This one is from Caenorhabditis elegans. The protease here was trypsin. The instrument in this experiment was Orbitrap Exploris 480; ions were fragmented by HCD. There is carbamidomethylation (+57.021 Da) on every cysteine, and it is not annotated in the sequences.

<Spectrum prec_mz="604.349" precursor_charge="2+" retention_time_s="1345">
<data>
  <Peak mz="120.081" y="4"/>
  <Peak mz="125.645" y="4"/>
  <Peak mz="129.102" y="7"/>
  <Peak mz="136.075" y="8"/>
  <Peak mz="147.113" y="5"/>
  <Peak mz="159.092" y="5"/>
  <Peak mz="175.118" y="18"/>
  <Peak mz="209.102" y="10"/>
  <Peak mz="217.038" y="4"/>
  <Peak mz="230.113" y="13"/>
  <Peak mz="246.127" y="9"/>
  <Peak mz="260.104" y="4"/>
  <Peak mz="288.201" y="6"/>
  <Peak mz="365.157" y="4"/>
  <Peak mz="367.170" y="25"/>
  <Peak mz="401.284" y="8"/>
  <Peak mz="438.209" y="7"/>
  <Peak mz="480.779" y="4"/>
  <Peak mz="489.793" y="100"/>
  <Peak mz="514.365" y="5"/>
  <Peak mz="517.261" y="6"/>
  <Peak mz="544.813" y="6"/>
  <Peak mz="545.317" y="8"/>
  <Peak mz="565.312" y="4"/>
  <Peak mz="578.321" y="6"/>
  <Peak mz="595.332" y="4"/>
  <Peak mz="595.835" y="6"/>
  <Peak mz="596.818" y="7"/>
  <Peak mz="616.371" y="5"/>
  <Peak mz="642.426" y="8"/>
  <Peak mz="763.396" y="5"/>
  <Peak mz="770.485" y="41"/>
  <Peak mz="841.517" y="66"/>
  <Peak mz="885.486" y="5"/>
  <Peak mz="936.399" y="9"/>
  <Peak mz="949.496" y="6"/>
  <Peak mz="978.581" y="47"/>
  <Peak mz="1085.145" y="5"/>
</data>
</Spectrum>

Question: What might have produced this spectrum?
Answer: TQHAQQILLR (0.99)

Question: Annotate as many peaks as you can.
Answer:
175.118,y(1)
288.201,y(2)
401.284,y(3)
514.365,y(4)
642.426,y(5)
770.485,y(6)
841.517,y(7)
978.581,y(8)
489.793,y(8)^2
230.113,b(2)
367.170,b(3)
438.209,b(4)
545.317,y(9)-NH3^2
595.332,precursor-H2O^2
595.835,precursor-NH3^2
209.102,internal HA

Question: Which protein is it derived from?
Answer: BZIP domain-containing protein (gei-4, H2L0F6), residues 453 to 462.

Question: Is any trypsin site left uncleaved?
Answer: No, none.